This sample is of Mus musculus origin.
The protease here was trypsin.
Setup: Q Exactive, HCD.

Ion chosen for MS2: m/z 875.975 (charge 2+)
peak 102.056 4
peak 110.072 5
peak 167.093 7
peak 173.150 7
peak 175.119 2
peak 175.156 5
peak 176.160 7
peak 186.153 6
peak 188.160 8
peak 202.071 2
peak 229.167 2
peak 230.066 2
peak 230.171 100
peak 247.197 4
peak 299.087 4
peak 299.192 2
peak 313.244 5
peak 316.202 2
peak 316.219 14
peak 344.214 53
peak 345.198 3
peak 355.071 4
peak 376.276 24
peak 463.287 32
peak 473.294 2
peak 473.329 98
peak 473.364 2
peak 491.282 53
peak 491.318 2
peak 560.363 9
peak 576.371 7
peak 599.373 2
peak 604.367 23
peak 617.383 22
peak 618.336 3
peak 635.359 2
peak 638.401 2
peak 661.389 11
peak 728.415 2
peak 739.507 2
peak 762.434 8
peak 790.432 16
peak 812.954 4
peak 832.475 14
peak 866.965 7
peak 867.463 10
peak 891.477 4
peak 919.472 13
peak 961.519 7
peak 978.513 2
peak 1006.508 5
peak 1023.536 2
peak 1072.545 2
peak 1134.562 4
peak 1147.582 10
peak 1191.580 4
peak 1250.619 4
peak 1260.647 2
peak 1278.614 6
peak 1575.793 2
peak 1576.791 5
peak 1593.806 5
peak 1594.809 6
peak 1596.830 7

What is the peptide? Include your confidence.
[+229.1629]-NFLGEESQGSPK[+229.1629] 99%

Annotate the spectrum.
immonium E 102.056 | cleaved tag 230.171 | a1 316.219 | b1 344.214 | y1 376.276 | a2 463.287 | y2 473.329 | b2 491.282 | y3 560.363 | a3 576.371 | y4-H2O 599.373 | b3 604.367 | y4 617.383 | b4 661.389 | y5-NH3 728.415 | a5 762.434 | b5 790.432 | y6 832.475 | precursor-H2O 2+ 866.965 | precursor-NH3 2+ 867.463 | a6 891.477 | b6 919.472 | y7 961.519 | a7 978.513 | b7 1006.508 | y8-H2O 1072.545 | b8 1134.562 | y9 1147.582 | b9 1191.580 | a10 1250.619 | b10 1278.614

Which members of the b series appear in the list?
b1, b2, b3, b4, b5, b6, b7, b8, b9 and b10.

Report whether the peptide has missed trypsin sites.
No, none.